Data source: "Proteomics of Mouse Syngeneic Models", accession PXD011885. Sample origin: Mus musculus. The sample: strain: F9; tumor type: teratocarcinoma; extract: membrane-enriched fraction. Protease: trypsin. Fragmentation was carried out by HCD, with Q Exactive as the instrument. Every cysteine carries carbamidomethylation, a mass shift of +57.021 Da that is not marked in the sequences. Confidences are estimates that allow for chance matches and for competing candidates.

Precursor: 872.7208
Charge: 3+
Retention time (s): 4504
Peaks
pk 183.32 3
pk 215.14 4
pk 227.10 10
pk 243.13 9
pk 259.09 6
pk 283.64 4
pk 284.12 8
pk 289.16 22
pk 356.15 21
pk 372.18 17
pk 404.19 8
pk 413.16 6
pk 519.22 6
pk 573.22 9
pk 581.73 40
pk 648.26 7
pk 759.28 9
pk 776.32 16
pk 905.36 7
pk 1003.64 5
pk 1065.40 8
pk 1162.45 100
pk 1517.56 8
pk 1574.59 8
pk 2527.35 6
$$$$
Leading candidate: LEEVTAGTQLGPEEPCEQEDDNR
Match probability: 0.99
Modified residues: only the fixed ones; Chemical formula: C105H166N30O46S; Calculated mass: 2615.1293 Da; Mass error: +4.3 ppm; Matched intensity: 93%; Cleavages seen: 12 of 22; Organism: Mus musculus
Peak assignments: 215.14 a(2) | 227.10 int(PE) | 243.13 b(2) | 259.09 int(EE) | 284.12 int(GPE) | 289.16 y(2) | 356.15 int(PEE) | 372.18 b(3) | 404.19 y(3) | 519.22 y(4) | 573.22 y(9)-NH3++ | 581.73 y(9)++ | 648.26 y(5) | 759.28 y(12)++ | 776.32 y(6) | 905.36 y(7) | 1065.40 y(8) | 1162.45 y(9) | 1517.56 y(12) | 1574.59 y(13)